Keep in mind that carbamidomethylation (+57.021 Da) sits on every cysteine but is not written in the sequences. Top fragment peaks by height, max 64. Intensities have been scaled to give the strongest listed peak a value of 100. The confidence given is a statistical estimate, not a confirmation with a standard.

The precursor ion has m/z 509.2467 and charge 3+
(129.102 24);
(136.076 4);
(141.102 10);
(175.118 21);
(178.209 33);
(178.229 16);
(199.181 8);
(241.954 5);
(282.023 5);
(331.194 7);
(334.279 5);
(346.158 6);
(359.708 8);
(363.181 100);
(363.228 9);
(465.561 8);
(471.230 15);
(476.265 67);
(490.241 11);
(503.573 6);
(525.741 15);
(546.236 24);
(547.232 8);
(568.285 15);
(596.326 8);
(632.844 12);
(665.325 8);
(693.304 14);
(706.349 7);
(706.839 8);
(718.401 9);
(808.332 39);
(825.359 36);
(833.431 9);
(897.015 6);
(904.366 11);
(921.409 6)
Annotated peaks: 175.118 -> y1 +R, 363.181 -> y3 +GM, 476.265 -> y4 +I, 718.401 -> y5 +K(+114.04), 359.708 -> y5²⁺, 833.431 -> y6 +D, 546.236 -> b4, 693.304 -> b5 +F, 808.332 -> b6 +D, 525.741 -> b7²⁺ +K(+114.04), 346.158 -> y3-NH3, 503.573 -> prec-NH3³⁺
Peptide call: MREEFDK(+114.04)IGMR (confidence 99%)
Mods: a diglycine remnant of ubiquitin on K7 | Precursor mass error: +0.4 ppm | Explained intensity: 53% | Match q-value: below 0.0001 | From protein: Cleavage and polyadenylation specificity factor subunit 5 (NUDT21, O43809) | Organism: Homo sapiens | Measured neutral mass: 1524.718 Da

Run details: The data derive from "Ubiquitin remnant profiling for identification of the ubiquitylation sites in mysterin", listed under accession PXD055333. Species: Homo sapiens. Sample conditions: strain: HEK293T; material: cells; extract: K-ε-GG ubiquitin remnant peptide enrichment. The peptides come from proteins digested with trypsin. The spectra come from Orbitrap Fusion Lumos, and fragmentation was by HCD.